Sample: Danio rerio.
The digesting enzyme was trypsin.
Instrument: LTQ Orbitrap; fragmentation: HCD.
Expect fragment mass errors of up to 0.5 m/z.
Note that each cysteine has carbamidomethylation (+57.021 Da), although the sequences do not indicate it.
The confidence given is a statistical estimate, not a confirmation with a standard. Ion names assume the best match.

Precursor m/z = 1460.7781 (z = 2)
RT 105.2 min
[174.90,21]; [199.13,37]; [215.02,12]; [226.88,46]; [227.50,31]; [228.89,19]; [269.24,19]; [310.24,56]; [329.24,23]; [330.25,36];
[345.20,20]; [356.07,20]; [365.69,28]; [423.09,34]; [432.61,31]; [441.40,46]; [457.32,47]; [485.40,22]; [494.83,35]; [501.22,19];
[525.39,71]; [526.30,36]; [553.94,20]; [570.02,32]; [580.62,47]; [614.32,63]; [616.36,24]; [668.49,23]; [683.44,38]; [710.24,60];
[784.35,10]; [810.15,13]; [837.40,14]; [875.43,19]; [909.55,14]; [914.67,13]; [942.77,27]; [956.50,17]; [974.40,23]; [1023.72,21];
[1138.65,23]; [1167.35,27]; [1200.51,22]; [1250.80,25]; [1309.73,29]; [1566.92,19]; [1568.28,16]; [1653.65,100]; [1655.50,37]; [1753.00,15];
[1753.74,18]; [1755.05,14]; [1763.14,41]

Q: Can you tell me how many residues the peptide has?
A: It has 26 residues.

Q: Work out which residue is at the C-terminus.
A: Arginine [R].

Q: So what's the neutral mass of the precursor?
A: From (m/z − 1.00728) × 2 we get 2919.542 Da.

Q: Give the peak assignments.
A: y1 174.90, y3 329.24, y5 525.39, y7 710.24, y9 974.40, y14 1566.92, y15 1653.65, y16 1753.00, b2 227.50, b4 441.40, b6 683.44, y2-NH3 215.02, y9-H2O 956.50, b3-H2O 310.24, a2 199.13, y14²⁺ or a7 784.35, y11 or b11-NH3 1250.80

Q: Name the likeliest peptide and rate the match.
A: IITILEEEVQVSVCGLYTYGKPVPGR
Estimated confidence: confident, 99%

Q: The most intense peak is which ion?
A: Assignment for m/z 1653.65: y15, i.e. the last 15 residues (SVCGLYTYGKPVPGR), charge 1+.

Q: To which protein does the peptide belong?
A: Alpha-2-macroglobulin (A2M, Q7SIH1, Bos taurus), residues 238 to 263.

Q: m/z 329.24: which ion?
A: That peak, m/z 329.24, is y3: the last 3 residues (PGR), charge 1+.